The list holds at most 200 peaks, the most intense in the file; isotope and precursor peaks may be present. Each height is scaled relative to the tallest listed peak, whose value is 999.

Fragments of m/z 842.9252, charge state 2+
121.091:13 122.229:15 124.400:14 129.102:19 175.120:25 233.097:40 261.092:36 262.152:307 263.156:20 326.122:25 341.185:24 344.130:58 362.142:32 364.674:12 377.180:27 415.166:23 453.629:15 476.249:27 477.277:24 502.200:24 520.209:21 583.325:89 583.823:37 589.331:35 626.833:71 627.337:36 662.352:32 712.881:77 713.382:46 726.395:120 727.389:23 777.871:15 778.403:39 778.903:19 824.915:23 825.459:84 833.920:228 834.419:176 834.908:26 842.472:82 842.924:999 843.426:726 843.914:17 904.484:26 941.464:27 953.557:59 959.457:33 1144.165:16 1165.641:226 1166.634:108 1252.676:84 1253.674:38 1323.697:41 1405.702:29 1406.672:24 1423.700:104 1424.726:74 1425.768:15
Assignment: EMTASPDKVHIVDSR
Probability: 0.99
Mods: none
Calculated mass: 1683.8250 Da
Precursor mass error: +6.4 ppm
Share of listed intensity explained: 88%
Protein: DegV domain-containing protein CPE0026 (DEACI_2597, A0A8S0XC30)
Protein's organism: Acididesulfobacillus acetoxydans
Ions assigned: 175.120 [y1] | 233.097 [a2] | 261.092 [b2] | 262.152 [y2] | 263.156 [y2 13C] | 341.185 [int PDK] | 344.130 [b3-H2O] | 362.142 [b3] | 377.180 [y3] | 415.166 [b4-H2O] | 476.249 [y4] | 477.277 [y8²⁺] | 502.200 [b5-H2O] | 520.209 [b5] | 583.325 [y10²⁺] | 583.823 [y10²⁺ 13C] | 589.331 [y5] | 626.833 [y11²⁺] | 627.337 [y11²⁺ 13C] | 662.352 [y12²⁺] | 712.881 [y13²⁺] | 713.382 [y13²⁺ 13C] | 726.395 [y6] | 778.403 [y14²⁺] | 778.903 [y14²⁺ 13C] | 825.459 [y7] | 833.920 [parent-H2O²⁺] | 834.419 [parent-H2O²⁺ 13C] | 842.924 [parent²⁺] | 843.426 [parent²⁺ 13C] | 953.557 [y8] | 959.457 [b9] | 1165.641 [y10] | 1252.676 [y11] | 1253.674 [y11 13C] | 1323.697 [y12] | 1405.702 [b13-H2O] | 1406.672 [b13-NH3] | 1423.700 [b13]

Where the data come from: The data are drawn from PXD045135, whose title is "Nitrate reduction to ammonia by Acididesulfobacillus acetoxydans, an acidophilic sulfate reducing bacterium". Species: Acididesulfobacillus acetoxydans. Experimental condition: strain: DSM 29876; material: cells; medium: anoxic basal medium with glycerol and yeast extract; time: mid-exponential phase; treatment: nitrate as electron acceptor (20 mM nitrate). enzyme=trypsin. Acquisition: HCD on Orbitrap Exploris 480.